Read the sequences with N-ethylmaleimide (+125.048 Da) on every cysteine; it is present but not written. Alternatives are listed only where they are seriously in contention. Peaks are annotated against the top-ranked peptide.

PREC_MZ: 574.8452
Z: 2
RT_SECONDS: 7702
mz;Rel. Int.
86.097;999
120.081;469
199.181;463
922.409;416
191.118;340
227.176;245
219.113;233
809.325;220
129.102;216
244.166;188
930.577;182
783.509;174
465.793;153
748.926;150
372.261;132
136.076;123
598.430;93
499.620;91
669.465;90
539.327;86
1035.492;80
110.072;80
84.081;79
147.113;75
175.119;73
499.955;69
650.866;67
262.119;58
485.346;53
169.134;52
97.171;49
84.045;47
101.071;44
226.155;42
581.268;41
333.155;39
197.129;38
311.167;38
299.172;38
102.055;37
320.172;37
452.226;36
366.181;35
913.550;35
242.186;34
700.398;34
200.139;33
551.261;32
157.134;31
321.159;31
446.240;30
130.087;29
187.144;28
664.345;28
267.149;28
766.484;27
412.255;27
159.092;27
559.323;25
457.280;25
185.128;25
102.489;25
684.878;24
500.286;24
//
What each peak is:
- y1, 147.113
- y2, 244.166
- y3, 372.261
- y4, 485.346
- y5, 598.430
- y6, 669.465
- y7, 783.509
- y8, 930.577
- y8++, 465.793
- y9++, 539.327
- b2, 219.113
- b3, 366.181
- b5, 551.261
- b6, 664.345
- y1-H2O, 129.102
- y1-NH3, 130.087
- y2-H2O, 226.155
- y7-NH3, 766.484
- y8-NH3, 913.550
- y8-NH3++, 457.280
- a2, 191.118
- int AL-CO, 157.134
- int AL, 185.128
- int LI-CO, 199.181
- int LI, 227.176
- int IK, 242.186
- int FN, 262.119
- int NAL, 299.172
- int FNA, 333.155
- int NALI, 412.255
- int FNAL, 446.240
- imm. K-NH3, 84.081
- imm. L/I, 86.097
- imm. F, 120.081
Proposed sequence: AFFNALIKPK (confidence 99%)
Calculated monoisotopic mass: 1147.6754 Da
Precursor error: +0.4 ppm
Explained intensity: 70%
Bond coverage: 9 of 9
Source protein: RE02581p (Nrd1, Q5U158)
Location: 733-742
Neutral mass: 1147.676 Da
Order not fixed by the main ion series: none

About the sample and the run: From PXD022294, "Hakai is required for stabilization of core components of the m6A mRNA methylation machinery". Sample origin: Drosophila melanogaster. Digested with trypsin. Setup: Q Exactive Plus, HCD.